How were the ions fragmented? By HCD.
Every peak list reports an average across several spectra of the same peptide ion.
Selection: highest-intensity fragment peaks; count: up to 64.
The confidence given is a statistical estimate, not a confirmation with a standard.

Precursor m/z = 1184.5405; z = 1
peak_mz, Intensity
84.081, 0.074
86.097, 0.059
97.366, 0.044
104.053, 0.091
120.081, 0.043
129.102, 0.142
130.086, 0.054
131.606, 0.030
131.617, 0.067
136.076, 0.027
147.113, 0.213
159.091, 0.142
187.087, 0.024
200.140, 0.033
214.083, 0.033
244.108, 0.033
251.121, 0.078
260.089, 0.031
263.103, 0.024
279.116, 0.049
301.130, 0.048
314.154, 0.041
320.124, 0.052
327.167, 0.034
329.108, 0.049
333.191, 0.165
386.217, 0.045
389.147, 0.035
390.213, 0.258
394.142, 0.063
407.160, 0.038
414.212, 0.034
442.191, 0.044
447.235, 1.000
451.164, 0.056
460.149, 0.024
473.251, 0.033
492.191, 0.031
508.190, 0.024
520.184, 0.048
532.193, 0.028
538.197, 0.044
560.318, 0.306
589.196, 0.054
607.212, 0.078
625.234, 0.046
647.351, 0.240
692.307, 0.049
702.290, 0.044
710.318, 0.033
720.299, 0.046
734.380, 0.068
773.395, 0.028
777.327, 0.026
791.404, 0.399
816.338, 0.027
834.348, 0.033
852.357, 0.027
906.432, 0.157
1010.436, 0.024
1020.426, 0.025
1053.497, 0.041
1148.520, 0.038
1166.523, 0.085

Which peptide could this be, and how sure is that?
1. MFDGSSIGGWK (99%)

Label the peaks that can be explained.
immonium K-NH3 84.081, immonium L/I 86.097, immonium M 104.053, immonium F 120.081, y1-H2O 129.102, y1 147.113, immonium W 159.091, GW internal 244.108, a2 251.121, DGS internal 260.089, FD internal 263.103, b2 279.116, GGW internal 301.130, FDG internal 320.124, y2 333.191, y3 390.213, b3 394.142, FDGS internal 407.160, IGGW internal 414.212, y4 447.235, b4 451.164, b5-H2O 520.184, b5 538.197, y5 560.318, b6-H2O 607.212, b6 625.234, y6 647.351, b7-H2O 720.299, y7 734.380, y8-H2O 773.395, b8-H2O 777.327, y8 791.404, b9-H2O 834.348, b9 852.357, y9 906.432, b10-H2O 1020.426, y10 1053.497, parent-H2O 1166.523

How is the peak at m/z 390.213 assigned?
Ion: y3. m/z: 390.213. Corresponds to the last 3 residues (GWK), charge 1+.